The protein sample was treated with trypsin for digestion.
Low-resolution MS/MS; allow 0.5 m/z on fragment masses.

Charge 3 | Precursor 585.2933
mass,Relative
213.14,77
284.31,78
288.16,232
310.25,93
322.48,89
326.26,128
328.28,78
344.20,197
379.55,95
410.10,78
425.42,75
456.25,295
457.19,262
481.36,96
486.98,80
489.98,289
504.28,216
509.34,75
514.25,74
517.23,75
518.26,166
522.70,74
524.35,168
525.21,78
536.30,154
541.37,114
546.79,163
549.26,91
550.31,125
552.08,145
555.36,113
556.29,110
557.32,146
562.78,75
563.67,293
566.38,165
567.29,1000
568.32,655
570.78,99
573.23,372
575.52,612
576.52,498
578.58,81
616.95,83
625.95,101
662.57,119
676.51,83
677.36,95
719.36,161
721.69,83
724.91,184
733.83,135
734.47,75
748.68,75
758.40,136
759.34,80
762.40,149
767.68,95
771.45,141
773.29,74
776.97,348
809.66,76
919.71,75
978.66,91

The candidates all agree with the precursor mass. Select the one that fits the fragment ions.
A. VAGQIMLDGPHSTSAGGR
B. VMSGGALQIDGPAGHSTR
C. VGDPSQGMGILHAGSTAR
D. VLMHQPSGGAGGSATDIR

D, which is VLMHQPSGGAGGSATDIR. Matched fragment ions of the b and y series: 1 for A, 5 for B, 3 for C and 19 for D.

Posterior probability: 99%
Annotated peaks: [(213.14, "b2"), (288.16, "y2"), (326.26, "b3-H2O"), (344.20, "b3"), (489.98, "b10(2+)"), (504.28, "y4"), (509.34, "b11-H2O(2+)"), (518.26, "b11(2+)"), (546.79, "b12(2+)"), (557.32, "y5-H2O"), (573.23, "y13(2+)"), (575.52, "y5"), (616.95, "b14-H2O(2+)"), (625.95, "b14(2+)"), (676.51, "b15(2+)"), (719.36, "y7"), (724.91, "b16-H2O(2+)"), (733.83, "b16(2+)"), (758.40, "y8-H2O"), (771.45, "y16(2+)")]